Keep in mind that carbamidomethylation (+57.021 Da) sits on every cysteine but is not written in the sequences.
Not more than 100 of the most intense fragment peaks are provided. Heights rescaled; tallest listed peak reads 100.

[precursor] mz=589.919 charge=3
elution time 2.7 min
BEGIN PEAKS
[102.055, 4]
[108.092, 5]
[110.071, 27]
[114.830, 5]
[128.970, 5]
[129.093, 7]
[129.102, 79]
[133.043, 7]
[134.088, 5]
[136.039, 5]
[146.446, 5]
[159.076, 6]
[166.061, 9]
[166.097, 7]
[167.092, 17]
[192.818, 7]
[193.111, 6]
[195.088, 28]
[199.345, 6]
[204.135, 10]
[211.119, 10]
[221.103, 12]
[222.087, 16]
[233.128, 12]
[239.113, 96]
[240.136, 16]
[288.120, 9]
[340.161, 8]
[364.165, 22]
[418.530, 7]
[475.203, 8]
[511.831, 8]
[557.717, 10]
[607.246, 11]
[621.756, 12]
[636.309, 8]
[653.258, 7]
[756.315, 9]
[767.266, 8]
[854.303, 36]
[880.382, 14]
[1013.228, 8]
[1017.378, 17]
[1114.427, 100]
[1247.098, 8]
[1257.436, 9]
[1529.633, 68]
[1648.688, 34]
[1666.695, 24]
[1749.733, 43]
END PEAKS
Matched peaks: {"y2+ +GK": 204.135, "y3+ +C": 364.165, "y5+ +NE": 607.246, "y7+ +SC": 854.303, "y8+ +Y": 1017.378, "y9+ +P": 1114.427, "y9++": 557.717, "y10++ +K": 621.756, "y13+ +TGE": 1529.633, "y14+ +H": 1666.695, "b2+ +TH": 239.113, "b3+ +T": 340.161, "y1-H2O+": 129.102, "y4-H2O+": 475.203, "y13-H2O++": 756.315, "y14-H2O+": 1648.688, "b2-H2O+": 221.103, "b6-H2O+": 636.309, "a2+": 211.119, "internal TG": 159.076, "internal TGE": 288.120, "imm E": 102.055, "imm H": 110.071, "imm C(cam)": 133.043}
Candidate: THTGEKPYSCNECGK
Match probability: 0.99
Alternatives: none close
PTMs: only the fixed ones
Calculated mass: 1766.7352 Da
Matched intensity: 70%
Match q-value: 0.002

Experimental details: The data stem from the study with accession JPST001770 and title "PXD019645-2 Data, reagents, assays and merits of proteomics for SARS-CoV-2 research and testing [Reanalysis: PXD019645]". The sample was digested using trypsin. Measured on Orbitrap Fusion Lumos.